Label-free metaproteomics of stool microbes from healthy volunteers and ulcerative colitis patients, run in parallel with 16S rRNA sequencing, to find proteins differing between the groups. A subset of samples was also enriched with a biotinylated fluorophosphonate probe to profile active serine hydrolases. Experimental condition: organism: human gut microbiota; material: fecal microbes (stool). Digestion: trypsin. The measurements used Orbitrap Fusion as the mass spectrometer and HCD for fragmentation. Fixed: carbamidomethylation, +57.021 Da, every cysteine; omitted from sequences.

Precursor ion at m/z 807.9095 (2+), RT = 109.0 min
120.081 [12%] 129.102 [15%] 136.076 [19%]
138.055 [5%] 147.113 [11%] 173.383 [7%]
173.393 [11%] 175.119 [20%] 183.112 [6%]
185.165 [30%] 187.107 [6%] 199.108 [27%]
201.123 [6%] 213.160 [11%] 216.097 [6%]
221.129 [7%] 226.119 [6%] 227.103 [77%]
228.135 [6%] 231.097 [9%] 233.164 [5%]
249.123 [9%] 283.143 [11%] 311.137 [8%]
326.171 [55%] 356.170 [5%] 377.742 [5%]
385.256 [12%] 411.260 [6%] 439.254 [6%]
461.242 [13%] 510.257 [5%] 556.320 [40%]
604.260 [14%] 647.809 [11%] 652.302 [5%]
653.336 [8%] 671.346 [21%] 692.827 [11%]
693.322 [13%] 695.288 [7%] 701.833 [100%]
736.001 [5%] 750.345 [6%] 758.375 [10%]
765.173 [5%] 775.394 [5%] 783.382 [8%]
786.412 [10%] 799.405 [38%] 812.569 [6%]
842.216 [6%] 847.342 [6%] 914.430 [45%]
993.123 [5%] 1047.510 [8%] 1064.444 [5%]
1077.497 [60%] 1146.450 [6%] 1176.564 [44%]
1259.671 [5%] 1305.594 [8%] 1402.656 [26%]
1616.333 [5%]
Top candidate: VLPEVYDQDGNPLR, probability 99%
Modifications: none | Elemental formula: C71H111N19O24 | Intensity explained: 70% | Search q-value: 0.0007 | Termini: one end was not made by the enzyme | Stretches of unproven order: G10-N11, P12-L13
Peak assignments: 701.833 = y12++ | 227.103 = PE internal | 1077.497 = y9 | 326.171 = PEV internal | 914.430 = y8 | 1176.564 = y10 | 556.320 = y5 | 799.405 = y7 | 185.165 = a2 | 199.108 = PE-CO internal | 1402.656 = y12 | 671.346 = y6 | 175.119 = y1 | 136.076 = Y immonium | 604.260 = PEVYD internal | 693.322 = y12-NH3++ | 385.256 = y3 | 692.827 = y12-H2O++ | 213.160 = b2 | 758.375 = y13++ | 653.336 = y6-H2O | 1305.594 = y11 | 439.254 = b4 | 411.260 = a4